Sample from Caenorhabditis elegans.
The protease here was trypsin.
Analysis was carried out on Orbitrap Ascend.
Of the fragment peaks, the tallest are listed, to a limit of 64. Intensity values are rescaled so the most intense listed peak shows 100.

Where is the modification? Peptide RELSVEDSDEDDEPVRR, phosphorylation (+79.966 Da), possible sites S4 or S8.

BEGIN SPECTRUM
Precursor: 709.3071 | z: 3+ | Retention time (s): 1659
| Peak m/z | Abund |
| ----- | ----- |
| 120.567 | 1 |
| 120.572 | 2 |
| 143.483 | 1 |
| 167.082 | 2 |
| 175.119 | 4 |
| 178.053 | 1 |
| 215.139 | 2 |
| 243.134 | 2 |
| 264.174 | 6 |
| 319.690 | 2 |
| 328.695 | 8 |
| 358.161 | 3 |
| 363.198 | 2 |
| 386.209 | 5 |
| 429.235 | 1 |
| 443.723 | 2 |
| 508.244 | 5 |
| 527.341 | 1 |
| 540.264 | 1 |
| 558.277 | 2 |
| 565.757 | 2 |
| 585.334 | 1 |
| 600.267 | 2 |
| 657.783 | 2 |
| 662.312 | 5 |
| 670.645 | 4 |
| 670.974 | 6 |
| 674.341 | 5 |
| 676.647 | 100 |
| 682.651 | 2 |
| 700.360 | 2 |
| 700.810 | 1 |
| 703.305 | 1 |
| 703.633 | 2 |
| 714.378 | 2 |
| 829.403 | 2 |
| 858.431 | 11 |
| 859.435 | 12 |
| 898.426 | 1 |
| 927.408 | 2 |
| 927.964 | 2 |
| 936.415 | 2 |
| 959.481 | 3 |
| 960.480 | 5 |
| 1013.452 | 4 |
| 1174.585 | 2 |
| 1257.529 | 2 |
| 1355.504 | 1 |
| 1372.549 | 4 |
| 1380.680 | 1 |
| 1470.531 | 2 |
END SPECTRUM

Looking at b5 at 585.334, b6 at 714.378 and b7 at 829.403, the match is with S8, not with S4. S8 bears the modification, and the peptide is RELSVEDS[+79.9663]DEDDEPVRR.

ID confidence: almost certain, 99%
Peak annotations:
175.119: y1
215.139: internal EL-CO
243.134: internal EL
264.174: y4++
319.690: y5-H2O++
328.695: y5++
386.209: y6++
429.235: internal ELSV
443.723: y7++
508.244: y8++
527.341: y4
565.757: y9++
585.334: b5
600.267: y10-H3PO4++
657.783: y11-H3PO4++
676.647: precursor-H3PO4+++
703.305: precursor-H2O+++
703.633: precursor-NH3+++
714.378: b6
829.403: b7
898.426: b8-H3PO4
927.408: b16-H3PO4++
936.415: y16-H3PO4++
1013.452: b9-H3PO4
1257.529: b11-H3PO4
1355.504: b11
1372.549: b12-H3PO4
1470.531: b12